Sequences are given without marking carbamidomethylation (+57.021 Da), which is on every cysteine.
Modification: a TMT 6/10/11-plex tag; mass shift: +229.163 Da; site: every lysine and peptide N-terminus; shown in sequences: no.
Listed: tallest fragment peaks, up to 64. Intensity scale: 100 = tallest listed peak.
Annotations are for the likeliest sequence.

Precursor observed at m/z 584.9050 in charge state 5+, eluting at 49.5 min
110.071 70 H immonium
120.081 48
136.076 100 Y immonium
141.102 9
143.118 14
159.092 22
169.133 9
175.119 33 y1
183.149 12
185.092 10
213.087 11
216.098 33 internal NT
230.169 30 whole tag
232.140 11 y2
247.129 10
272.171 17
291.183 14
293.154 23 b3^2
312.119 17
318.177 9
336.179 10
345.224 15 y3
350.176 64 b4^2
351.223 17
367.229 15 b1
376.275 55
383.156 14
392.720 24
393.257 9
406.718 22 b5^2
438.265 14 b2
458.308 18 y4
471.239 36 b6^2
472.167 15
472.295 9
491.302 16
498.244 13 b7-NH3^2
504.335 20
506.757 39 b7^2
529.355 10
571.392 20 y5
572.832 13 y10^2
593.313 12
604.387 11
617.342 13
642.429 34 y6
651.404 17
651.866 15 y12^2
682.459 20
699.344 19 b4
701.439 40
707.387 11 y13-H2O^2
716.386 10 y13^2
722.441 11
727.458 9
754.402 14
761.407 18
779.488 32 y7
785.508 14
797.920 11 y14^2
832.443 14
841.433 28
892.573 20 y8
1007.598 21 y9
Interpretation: HAM(ox)NLEAVNTYEGTHDIHALILGR - 0.99
PTMs: oxidation on M3
Elemental formula: C124[13C]4H203N36[15N]O39S
Monoisotopic mass: 2919.4864 Da
Cleavages seen: 20 of 23
From protein: Glutaryl-CoA dehydrogenase, mitochondrial (Gcdh, Q60759)
Position in protein: 403-426
Organism: Mus musculus

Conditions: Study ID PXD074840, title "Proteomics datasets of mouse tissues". Origin (species): Mus musculus. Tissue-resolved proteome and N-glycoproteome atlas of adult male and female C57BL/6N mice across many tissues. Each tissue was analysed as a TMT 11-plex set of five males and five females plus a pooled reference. Recorded for this sample: strain: C57BL/6N; sex: male and female mixed in TMT set. Cleavage enzyme: trypsin. Acquisition details: instrument Orbitrap Exploris 240, fragmentation HCD.